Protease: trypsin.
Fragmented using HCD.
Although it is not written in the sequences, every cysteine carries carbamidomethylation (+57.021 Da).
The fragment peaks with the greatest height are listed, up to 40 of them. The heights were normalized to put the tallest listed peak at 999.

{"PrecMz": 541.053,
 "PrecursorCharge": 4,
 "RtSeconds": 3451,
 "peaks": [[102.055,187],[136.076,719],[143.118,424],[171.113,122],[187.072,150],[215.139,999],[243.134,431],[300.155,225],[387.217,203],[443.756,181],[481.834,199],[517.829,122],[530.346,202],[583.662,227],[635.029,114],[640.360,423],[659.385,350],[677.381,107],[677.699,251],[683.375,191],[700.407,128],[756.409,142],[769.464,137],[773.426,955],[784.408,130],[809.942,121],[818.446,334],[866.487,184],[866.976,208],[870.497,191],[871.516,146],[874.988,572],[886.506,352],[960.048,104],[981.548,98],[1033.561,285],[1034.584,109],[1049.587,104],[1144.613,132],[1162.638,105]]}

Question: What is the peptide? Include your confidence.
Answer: {"LEGIITRVETYLNENLRK": "almost certain"}

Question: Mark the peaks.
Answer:
530.346  y4
659.385  y5
773.426  y6
387.217  y6(2+)
886.506  y7
443.756  y7(2+)
1049.587  y8
818.446  y13(2+)
874.988  y14(2+)
583.662  y14(3+)
960.048  y16(2+)
640.360  y16(3+)
683.375  y17(3+)
243.134  b2
300.155  b3
756.409  y6-17
809.942  y13-17(2+)
215.139  a2
143.118  int. GI-28
171.113  int. GI
187.072  int. EG
102.055  imm E
136.076  imm Y

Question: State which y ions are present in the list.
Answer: y4, y5, y6, y7, y8, y13, y14, y16 and y17.